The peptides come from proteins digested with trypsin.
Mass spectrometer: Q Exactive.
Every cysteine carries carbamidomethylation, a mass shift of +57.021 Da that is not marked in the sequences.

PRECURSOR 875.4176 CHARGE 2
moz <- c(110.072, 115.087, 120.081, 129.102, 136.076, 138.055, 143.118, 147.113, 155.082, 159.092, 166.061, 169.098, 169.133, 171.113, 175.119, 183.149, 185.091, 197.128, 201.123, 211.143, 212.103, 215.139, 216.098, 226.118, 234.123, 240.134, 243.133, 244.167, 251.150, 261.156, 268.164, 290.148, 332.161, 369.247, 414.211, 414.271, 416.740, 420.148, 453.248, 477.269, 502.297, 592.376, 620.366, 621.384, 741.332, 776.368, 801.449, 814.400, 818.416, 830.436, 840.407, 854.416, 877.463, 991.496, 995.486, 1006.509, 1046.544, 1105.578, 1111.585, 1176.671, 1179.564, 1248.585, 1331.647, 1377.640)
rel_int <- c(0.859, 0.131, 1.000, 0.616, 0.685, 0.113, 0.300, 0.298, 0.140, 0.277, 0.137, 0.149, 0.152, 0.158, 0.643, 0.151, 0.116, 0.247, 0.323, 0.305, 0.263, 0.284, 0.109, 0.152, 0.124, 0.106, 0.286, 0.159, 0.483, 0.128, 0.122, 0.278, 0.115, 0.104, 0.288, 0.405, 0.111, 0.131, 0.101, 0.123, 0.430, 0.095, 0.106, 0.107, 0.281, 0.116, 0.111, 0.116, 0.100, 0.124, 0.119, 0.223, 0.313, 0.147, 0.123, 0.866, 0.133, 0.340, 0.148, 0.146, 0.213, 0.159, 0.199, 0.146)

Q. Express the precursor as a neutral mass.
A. Mass (neutral) 1748.821 Da, computed as (m/z − 1.00728) × 2.

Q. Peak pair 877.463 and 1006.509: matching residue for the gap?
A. The peaks are 129.046 apart, matching glutamate (E) with residue mass 129.043.

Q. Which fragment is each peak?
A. 120.08: imm(F), 143.12: a2, 171.11: b2, 175.12: y1, 290.15: y2, 502.30: y4, 877.46: y7, 1006.51: y8, 1105.58: y9, 1331.65: y11-H2O

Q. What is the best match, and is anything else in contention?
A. {"GLDDDEVEFLDLVDR": 0.90}

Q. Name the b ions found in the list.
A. b2.